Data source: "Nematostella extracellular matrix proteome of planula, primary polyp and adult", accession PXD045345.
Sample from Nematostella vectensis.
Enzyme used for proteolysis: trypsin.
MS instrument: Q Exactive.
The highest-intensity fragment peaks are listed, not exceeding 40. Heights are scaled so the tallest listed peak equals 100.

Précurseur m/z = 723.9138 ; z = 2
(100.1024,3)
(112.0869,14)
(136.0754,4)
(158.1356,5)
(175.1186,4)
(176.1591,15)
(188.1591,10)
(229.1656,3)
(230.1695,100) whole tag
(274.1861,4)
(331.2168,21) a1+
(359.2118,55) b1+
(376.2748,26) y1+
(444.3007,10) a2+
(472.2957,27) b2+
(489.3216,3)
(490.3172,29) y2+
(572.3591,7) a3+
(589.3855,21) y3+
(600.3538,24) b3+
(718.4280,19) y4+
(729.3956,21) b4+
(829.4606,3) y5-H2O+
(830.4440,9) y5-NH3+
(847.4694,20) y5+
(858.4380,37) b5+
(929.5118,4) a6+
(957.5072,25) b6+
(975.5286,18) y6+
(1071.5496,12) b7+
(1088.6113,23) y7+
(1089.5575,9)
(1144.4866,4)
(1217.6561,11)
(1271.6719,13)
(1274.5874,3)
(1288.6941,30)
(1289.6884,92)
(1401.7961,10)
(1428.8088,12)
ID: [TMT6plex]-ELQEEVNK[TMT6plex] [99%]
Modifications: a TMT 6/10/11-plex tag on the N-terminus and a TMT 6/10/11-plex tag on K8 | Formula: C57[13C]8H109N13[15N]2O21 | Monoisotopic mass: 1445.8132 Da | Mass error: -0.1 ppm | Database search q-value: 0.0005 | Protein match: HP domain-containing protein (NEMVEDRAFT_v1g203827, A7RY13) | Location: 811-818 | Observed mass: 1445.813 Da